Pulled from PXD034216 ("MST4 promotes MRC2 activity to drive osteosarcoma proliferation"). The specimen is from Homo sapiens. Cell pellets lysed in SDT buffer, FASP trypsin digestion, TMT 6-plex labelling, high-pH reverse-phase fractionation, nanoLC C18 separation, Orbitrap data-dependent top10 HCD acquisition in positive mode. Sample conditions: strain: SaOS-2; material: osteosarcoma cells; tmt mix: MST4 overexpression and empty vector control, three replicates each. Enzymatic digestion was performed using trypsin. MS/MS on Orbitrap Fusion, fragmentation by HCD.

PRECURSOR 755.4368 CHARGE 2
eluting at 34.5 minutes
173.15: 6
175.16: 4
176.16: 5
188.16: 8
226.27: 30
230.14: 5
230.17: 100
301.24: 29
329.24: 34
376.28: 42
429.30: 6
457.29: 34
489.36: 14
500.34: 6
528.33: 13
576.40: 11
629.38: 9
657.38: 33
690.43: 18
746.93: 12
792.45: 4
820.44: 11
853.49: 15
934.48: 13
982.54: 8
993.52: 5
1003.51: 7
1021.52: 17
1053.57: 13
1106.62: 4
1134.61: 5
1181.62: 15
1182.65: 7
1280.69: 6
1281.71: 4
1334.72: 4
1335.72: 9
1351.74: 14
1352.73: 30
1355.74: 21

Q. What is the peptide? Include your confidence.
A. [TMT6plex]-VQAEYNSIK[TMT6plex]
Posterior probability: 0.99

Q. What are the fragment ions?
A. cleaved tag 230.17, a1+ 301.24, b1+ 329.24, y1+ 376.28, a2+ 429.30, b2+ 457.29, y2+ 489.36, a3+ 500.34, b3+ 528.33, y3+ 576.40, a4+ 629.38, b4+ 657.38, y4+ 690.43, prec-NH3++ 746.93, a5+ 792.45, b5+ 820.44, y5+ 853.49, b6+ 934.48, y6+ 982.54, a7+ 993.52, b7-H2O+ 1003.51, b7+ 1021.52, y7+ 1053.57, b8+ 1134.61, y8+ 1181.62

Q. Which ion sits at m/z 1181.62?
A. m/z 1181.62 is due to y8+, that is, the last 8 residues (QAEYNSIK), charge 1+.

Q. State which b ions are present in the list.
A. b1, b2, b3, b4, b5, b6, b7 and b8.

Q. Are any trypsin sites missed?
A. Count: 0.

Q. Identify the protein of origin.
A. Fibronectin type-III domain-containing protein 3A (FNDC3A, Q9Y2H6), residues 347 to 355.